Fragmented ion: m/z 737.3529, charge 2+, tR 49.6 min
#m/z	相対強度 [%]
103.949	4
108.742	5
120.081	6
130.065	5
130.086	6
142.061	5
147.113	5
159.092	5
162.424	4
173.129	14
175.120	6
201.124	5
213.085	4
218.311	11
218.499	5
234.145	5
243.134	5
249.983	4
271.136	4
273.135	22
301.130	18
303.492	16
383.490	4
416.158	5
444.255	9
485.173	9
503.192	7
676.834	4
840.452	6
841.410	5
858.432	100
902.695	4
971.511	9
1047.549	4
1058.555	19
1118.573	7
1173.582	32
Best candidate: NWDSLPTEDLQR, probability 90%
Mods: none
Theoretical neutral mass: 1472.6896 Da
Error: +1.1 ppm
Organism: Drosophila melanogaster
Measured neutral mass: 1472.691 Da
Order not shown by the fragments: N1-W2, P6-Q11
What each peak is: 858.432 (y7); 1173.582 (y10); 273.135 (a2); 1058.555 (y9); 301.130 (b2); 173.129 (int(SL-CO)); 971.511 (y8); 485.173 (b4-H2O); 503.192 (b4); 175.120 (y1); 416.158 (b3); 201.124 (int(SL)); 841.410 (y7-NH3); 159.092 (immonium W)

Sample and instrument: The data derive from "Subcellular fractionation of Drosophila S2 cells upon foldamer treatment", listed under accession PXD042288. Sampled organism(s): Drosophila melanogaster. Recorded for this sample: material: cultured cells; medium: Schneider's Drosophila medium; time: 48 h. The enzyme used for digestion was trypsin. MS instrument: Q Exactive HF | fragmentation: HCD.